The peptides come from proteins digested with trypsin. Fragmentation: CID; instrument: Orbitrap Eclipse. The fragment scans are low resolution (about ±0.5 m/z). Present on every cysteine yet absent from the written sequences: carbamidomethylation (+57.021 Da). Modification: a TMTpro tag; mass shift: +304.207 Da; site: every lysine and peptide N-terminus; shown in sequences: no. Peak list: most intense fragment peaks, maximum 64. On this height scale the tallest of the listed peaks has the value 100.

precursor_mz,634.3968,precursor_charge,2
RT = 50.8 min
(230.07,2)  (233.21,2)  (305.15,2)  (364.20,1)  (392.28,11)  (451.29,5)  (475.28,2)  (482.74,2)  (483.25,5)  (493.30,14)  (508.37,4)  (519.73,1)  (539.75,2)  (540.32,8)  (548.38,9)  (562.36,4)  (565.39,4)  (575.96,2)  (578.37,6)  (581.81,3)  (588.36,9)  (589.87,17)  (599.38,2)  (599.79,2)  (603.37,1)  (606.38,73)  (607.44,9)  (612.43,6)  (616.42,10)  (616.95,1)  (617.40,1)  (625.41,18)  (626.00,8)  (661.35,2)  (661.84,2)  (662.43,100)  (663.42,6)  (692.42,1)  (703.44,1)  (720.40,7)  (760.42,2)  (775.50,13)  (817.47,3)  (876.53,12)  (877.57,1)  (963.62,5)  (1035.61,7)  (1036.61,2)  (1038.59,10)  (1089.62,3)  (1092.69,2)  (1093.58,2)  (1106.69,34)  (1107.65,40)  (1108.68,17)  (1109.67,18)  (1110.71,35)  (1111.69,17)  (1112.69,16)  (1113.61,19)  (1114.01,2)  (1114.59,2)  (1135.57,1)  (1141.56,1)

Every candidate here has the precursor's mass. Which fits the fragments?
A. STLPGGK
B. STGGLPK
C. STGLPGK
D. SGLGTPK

STLPGGK, option A. The counts of b and y ions that match are 12 for A, 10 for B, 9 for C and 7 for D.

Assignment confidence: confident
Labelled peaks:
b1	392.28
y1	451.29
b2-18	475.28
b2	493.30
y2	508.37
y3-17	548.38
y3	565.39
a3	578.37
b3-18	588.36
b3	606.38
b3 isotope	607.44
parent-18^2	625.41
y4	662.43
y4 isotope	663.42
b4	703.44
b5	760.42
y5	775.50
b6	817.47
y6	876.53
y6 isotope	877.57